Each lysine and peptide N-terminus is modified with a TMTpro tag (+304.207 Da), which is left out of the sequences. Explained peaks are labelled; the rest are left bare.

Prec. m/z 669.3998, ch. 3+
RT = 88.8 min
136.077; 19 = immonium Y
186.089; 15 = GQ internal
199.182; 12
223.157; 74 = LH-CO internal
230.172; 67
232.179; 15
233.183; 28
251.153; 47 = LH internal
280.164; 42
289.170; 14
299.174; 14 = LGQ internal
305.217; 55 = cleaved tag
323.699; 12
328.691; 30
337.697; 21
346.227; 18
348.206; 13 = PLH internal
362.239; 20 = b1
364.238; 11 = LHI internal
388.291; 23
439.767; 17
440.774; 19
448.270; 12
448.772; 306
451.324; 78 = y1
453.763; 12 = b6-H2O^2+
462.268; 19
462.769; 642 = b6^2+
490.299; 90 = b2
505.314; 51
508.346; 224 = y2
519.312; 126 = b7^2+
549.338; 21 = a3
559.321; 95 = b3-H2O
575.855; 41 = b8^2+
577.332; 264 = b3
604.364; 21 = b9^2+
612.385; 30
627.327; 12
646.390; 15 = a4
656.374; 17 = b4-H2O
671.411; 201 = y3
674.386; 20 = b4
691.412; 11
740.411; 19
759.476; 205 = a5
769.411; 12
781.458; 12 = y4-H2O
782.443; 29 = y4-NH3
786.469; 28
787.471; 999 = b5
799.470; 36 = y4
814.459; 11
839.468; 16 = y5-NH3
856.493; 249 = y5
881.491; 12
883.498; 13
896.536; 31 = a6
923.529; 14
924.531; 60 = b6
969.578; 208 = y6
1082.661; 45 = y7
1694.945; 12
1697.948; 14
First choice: GQSPLHILGQYGK [0.99]
Molecular formula: C79[13C]14H150N20[15N]4O24; Explained intensity: 82%; Bond coverage: 12 of 12; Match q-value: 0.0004; From protein: Rabankyrin-5 (Ankfy1, Q810B6); Protein positions: 1006-1018; Species: Mus musculus

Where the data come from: Taxonomy: Mus musculus. Experimental condition: run type: fraction series; material: neocortex; fraction: basic pH fraction 30. Proteolysis was carried out with trypsin. Instrument = Orbitrap Exploris 480; fragmentation = HCD.